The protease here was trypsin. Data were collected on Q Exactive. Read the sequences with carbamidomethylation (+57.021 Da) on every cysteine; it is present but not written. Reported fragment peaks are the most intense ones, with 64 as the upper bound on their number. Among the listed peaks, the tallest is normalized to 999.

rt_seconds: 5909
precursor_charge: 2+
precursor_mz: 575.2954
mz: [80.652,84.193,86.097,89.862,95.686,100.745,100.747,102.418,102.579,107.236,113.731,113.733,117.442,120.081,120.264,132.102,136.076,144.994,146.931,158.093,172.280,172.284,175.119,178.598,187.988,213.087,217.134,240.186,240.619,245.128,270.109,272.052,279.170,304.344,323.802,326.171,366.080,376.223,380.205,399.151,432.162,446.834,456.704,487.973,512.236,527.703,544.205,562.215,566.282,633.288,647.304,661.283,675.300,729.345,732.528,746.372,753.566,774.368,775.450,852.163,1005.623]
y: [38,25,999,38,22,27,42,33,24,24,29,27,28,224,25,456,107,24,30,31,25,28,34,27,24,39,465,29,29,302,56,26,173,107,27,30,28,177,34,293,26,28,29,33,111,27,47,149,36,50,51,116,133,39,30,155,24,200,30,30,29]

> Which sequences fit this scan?
LPDGEYVPFL [99%]

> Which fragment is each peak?
y(1) (132.10); y(2) (279.17); y(3) (376.22); b(3) (326.17); b(5) (512.24); b(6) (675.30); b(7) (774.37); a(6) (647.30); a(7) (746.37); internal PD (213.09); internal PF-CO (217.13); internal PF (245.13); internal PDG (270.11); internal PDGE (399.15); internal PDGEY (562.22); internal PDGEYV (661.28); imm. L/I (86.10); imm. F (120.08); imm. Y (136.08)

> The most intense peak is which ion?
You are looking at imm. L/I at m/z 86.097, which corresponds to the immonium ion of leucine or isoleucine.

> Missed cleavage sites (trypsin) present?
No missed sites.

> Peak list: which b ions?
b3, b5, b6 and b7.